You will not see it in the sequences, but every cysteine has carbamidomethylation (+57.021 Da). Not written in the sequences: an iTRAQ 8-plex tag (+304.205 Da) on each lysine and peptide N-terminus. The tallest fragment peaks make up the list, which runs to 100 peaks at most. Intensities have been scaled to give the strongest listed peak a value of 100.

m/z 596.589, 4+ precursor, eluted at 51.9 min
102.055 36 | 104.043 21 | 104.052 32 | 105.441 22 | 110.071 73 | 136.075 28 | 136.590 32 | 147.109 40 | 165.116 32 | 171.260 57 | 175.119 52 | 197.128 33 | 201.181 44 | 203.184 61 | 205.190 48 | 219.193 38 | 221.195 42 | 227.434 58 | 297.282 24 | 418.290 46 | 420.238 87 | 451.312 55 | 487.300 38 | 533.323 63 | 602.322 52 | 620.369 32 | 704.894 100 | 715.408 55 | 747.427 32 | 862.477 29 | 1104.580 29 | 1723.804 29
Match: DLVDKGGDIFLDQLAR, probability 99%
Modified residues: only the fixed ones; Formula: C92[13C]14H175N27[15N]2O32; Calculated monoisotopic mass: 2382.3368 Da; Explained intensity: 36%; Bond coverage: 9 of 15; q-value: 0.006; Precursor neutral mass: 2382.327 Da; Order not fixed by the main ion series: V3-D4, K5-D8, Q13-A15
Assignments: 704.894 is b8++; 420.238 is b1; 533.323 is b2; 715.408 is y6; 175.119 is y1; 602.322 is y5; 487.300 is y4; 747.427 is b4; 862.477 is y7

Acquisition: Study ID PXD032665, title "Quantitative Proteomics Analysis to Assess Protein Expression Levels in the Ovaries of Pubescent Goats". The sample under study is from Capra hircus. Conditions of this sample: strain: Anhui white goat; material: ovary; itraq mix: prepubertal and pubertal ovaries. Enzyme: trypsin. Acquisition instrument: Q Exactive HF.